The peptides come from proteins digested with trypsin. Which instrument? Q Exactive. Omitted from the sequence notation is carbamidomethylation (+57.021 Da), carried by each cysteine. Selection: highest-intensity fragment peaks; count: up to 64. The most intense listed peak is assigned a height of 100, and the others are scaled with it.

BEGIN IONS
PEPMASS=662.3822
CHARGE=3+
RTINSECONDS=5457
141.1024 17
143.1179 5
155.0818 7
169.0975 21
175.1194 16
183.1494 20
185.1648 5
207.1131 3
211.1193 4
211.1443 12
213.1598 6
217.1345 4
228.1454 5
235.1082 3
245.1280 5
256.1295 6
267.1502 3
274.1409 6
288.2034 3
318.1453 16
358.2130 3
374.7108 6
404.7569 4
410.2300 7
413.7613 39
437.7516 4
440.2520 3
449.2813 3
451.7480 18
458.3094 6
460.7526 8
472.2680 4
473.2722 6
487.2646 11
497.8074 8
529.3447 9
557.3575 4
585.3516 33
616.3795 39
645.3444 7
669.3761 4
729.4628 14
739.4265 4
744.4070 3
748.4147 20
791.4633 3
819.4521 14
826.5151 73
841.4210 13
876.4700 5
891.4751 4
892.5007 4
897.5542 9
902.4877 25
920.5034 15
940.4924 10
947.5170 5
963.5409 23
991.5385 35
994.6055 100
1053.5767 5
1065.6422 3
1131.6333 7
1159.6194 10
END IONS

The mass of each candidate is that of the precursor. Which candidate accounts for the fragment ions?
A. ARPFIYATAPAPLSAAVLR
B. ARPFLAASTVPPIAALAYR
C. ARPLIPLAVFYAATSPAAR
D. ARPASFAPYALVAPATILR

A, peptide ARPFIYATAPAPLSAAVLR. Matches (b and y ions) = 24 for A, 4 for B, 4 for C and 3 for D.

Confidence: very high, 99%
Fragment ions: 175.1194 [y1], 288.2034 [y2], 458.3094 [y4], 529.3447 [y5], 616.3795 [y6], 729.4628 [y7], 826.5151 [y8], 413.7613 [y8 2+], 897.5542 [y9], 449.2813 [y9 2+], 994.6055 [y10], 497.8074 [y10 2+], 1065.6422 [y11], 228.1454 [b2], 472.2680 [b4], 585.3516 [b5], 748.4147 [b6], 374.7108 [b6 2+], 819.4521 [b7], 410.2300 [b7 2+], 920.5034 [b8], 460.7526 [b8 2+], 991.5385 [b9], 1159.6194 [b11], 404.7569 [y8-H2O 2+], 211.1193 [b2-NH3], 902.4877 [b8-H2O], 451.7480 [b8-H2O 2+], 487.2646 [b9-H2O 2+], 557.3575 [a5], 892.5007 [a8], 963.5409 [a9], 1131.6333 [a11], 141.1024 [internal AP-CO], 169.0975 [internal AP], 183.1494 [internal PL-CO], 185.1648 [internal VL-CO], 207.1131 [internal YA-CO], 211.1443 [internal PL], 213.1598 [internal VL], 217.1345 [internal PF-CO], 235.1082 [internal YA], 245.1280 [internal PF], 358.2130 [internal PFI], 440.2520 [internal PLSAA]